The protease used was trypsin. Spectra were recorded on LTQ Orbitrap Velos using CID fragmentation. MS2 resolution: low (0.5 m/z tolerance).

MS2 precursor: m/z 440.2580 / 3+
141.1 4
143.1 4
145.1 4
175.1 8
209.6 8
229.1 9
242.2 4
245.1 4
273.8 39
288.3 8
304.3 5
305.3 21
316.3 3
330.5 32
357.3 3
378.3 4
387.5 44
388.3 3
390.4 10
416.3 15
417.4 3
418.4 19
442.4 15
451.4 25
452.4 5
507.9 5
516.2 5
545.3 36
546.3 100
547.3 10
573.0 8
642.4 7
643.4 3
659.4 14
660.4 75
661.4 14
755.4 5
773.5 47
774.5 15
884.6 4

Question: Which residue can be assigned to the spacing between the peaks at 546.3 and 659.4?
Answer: The match is leucine or isoleucine (L/I): gap 113.1, residue mass 113.1.

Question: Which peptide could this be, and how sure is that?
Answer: [+304.2054]-LQIDEQLR - 99%

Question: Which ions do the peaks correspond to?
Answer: y1 +R = 175.1, y2 +L = 288.3, y3 +Q = 416.3, y4 +E = 545.3, y5 +D = 660.4, y6 +I = 773.5, y6 2+ = 387.5, y7 2+ +Q = 451.4, b1 +[+304.2054]-L = 418.4, b1 2+ = 209.6, b2 +Q = 546.3, b3 +I = 659.4, b7 2+ = 573.0, y6-H2O = 755.4, y6-H2O 2+ = 378.3, y7-NH3 = 884.6, y7-H2O 2+ = 442.4, a1 = 390.4, y5 2+ or b3 2+ = 330.5, y3 isotope = 417.4, b2 isotope = 547.3, y5 isotope = 661.4

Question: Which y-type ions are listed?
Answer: y1, y2, y3, y4, y5, y6 and y7.